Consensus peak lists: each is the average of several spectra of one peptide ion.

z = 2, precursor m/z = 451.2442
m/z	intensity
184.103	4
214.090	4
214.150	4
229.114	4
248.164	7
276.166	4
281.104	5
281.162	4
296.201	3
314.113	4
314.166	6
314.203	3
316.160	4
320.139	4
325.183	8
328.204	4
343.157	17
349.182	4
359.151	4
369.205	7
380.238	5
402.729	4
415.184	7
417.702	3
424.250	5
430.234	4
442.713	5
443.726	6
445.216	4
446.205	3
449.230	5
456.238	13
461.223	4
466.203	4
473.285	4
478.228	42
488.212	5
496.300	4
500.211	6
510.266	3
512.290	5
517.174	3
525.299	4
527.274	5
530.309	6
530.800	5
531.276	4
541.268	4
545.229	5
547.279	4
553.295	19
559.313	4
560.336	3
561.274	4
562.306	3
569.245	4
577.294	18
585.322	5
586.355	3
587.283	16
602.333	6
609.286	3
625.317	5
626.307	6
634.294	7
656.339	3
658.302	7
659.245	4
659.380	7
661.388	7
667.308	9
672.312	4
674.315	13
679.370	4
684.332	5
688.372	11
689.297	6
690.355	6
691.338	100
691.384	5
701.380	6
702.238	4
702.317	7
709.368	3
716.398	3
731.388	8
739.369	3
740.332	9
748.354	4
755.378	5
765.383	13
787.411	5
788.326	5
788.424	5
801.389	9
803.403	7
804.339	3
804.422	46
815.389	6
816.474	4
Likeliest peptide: PLNVEMAK
Probability: 99%
PTMs: none | Theoretical neutral mass: 900.4739 Da | Bonds covered: 7 of 7 | Order not shown by the fragments: none
Assigned peaks:
mz,ion
325.18,b3
343.16,internal-NVE
349.18,y3
424.25,b4
456.24,internal-LNVE
478.23,y4
525.30,a5
553.30,b5
577.29,y5
656.34,a6
667.31,b6-NH3
674.32,y6-NH3
684.33,b6
691.34,y6
755.38,b7
804.42,y7

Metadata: Taxonomy: Zea mays. Fragmentation technique: CID.